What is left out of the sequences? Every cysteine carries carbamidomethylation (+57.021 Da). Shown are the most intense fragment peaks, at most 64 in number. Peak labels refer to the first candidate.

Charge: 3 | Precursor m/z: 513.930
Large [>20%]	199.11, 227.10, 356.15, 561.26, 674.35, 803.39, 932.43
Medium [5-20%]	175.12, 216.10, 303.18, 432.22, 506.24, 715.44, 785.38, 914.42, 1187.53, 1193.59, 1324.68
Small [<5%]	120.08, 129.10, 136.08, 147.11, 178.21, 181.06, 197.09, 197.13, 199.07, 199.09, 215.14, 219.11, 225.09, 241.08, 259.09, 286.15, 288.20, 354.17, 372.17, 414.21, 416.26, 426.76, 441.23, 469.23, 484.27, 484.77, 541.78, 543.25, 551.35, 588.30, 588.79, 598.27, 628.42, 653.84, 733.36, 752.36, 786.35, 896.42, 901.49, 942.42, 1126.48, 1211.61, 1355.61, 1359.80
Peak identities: {"y1 +R": 175.12, "y2 +L": 288.20, "y3 +Q": 416.26, "y5 +IV": 628.42, "y6 +S": 715.44, "y7^2 +H": 426.76, "y8^2 +N(+0.98)": 484.27, "y9^2 +D": 541.78, "y10 +E": 1211.61, "y11 +I": 1324.68, "b2 +SQ": 216.10, "y10-H2O": 1193.59, "y11-H2O^2": 653.84, "b2-NH3": 199.07}
Top candidate: SQIEDN(+0.98)HSIVQLR
Match probability: 0.90
Modified residues: deamidation on N6
Molecular formula: C64H106N20O24
Calculated monoisotopic mass: 1538.7689 Da
Matched intensity: 12%
Cleavages seen: 10 of 12
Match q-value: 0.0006
Observed mass: 1538.768 Da

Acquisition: Species listed for the study: Spodoptera frugiperda and Trichoplusia ni. Experimental condition: strain: High Five; material: cells; extract: tryptic peptides, high pH reversed-phase prefractionated; method: MaxQuant Andromeda peak list, HCD FTMS. Proteolytic enzyme: trypsin. Fragments with a clear isotope pattern were recalculated as singly charged ions.